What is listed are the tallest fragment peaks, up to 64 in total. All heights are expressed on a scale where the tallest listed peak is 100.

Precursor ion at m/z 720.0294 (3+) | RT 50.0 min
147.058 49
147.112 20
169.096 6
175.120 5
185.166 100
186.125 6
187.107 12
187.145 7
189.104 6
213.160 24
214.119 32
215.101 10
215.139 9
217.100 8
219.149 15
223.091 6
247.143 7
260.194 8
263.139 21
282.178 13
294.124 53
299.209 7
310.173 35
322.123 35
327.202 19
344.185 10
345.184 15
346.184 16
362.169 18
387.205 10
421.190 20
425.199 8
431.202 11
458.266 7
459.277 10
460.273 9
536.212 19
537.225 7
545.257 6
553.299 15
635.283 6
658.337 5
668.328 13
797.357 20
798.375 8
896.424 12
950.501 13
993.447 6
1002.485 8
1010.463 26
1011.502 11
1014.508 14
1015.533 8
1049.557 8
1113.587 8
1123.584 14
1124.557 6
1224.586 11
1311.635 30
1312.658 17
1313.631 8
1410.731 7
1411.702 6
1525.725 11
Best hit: VIC[Propionamide]FVDVSTLNVEDKDYK (confidence 0.90)
Theoretical neutral mass: 2157.0664 Da
Error: -0.0 ppm
Bonds covered: 14 of 17
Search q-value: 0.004
Protein: A-kinase anchor protein 4 (AKAP4, Q5JQC9)
Residues: 41-58
Species: Homo sapiens
Stretches of unproven order: V1-I2, F4-V5, S8-T9
Peaks accounted for:
  147.11 y1
  185.17 a2
  213.16 b2
  310.17 y2
  327.20 int(LNV)
  362.17 int(FVD)
  387.21 b3
  421.19 int(C[Propionamide]FV)
  425.20 y3
  536.21 int(C[Propionamide]FVD)
  553.30 y4
  668.33 y5
  797.36 y6
  896.42 y7
  993.45 y8-NH3
  1010.46 y8
  1123.58 y9
  1311.64 y11
  1410.73 y12
  1525.73 y13

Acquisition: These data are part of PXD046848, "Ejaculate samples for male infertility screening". The sample derives from Homo sapiens. The peptides result from digestion with trypsin. Spectra were acquired on Q Exactive HF.